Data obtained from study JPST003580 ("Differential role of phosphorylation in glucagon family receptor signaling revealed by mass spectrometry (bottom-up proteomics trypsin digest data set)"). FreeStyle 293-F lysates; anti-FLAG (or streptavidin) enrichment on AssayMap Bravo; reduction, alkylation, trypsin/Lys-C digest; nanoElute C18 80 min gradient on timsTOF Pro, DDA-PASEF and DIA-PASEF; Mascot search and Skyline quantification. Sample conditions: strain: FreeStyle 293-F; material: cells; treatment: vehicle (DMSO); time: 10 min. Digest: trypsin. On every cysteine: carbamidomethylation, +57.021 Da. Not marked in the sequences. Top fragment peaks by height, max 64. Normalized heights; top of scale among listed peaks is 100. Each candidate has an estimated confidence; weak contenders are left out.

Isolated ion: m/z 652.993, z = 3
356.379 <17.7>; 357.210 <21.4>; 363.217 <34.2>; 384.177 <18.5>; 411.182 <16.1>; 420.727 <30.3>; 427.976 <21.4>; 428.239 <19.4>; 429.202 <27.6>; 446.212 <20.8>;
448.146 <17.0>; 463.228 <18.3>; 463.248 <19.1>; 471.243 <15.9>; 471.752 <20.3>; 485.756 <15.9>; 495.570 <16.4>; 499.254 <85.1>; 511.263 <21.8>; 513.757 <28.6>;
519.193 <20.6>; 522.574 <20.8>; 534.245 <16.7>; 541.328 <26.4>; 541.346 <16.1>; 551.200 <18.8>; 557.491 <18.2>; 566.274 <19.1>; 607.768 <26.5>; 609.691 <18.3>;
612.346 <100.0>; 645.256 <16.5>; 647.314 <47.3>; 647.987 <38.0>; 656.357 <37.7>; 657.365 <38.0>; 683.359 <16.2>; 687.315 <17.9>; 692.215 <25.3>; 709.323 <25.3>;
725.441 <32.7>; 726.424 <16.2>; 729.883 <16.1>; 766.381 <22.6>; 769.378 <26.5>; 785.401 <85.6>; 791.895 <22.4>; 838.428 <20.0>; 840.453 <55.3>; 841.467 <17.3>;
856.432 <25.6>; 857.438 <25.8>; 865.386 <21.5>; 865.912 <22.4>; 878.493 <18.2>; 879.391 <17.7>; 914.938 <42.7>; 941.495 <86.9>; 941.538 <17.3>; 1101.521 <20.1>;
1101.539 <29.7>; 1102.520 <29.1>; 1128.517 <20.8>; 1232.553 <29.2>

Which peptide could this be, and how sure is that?
KVEALDEACTDLLSHQK
Confidence: 0.99

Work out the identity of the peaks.
- y5, 612.346
- y8, 941.495
- b7, 785.401
- y4, 499.254
- y7, 840.453
- parent-17^3, 647.314
- y16^2, 914.938
- b6, 656.357
- y6^2, 363.217
- y6, 725.441
- y7^2, 420.727
- y9, 1101.539
- b11, 1232.553
- b11-18^2, 607.768
- b5, 541.328
- b8 13C, 857.438
- b8, 856.432
- y14-18^2, 791.895
- y15^2, 865.386
- b3, 357.210
- b8-18, 838.428
- internal ACTD, 448.146

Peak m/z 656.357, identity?
For m/z 656.357, the assignment is b6: the first 6 residues (KVEALD), charge 1+.

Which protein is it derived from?
Phosphorylase b kinase regulatory subunit alpha, skeletal muscle isoform (PHKA1, P46020), residues 836 to 852.

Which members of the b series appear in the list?
b3, b5, b6, b7, b8 and b11.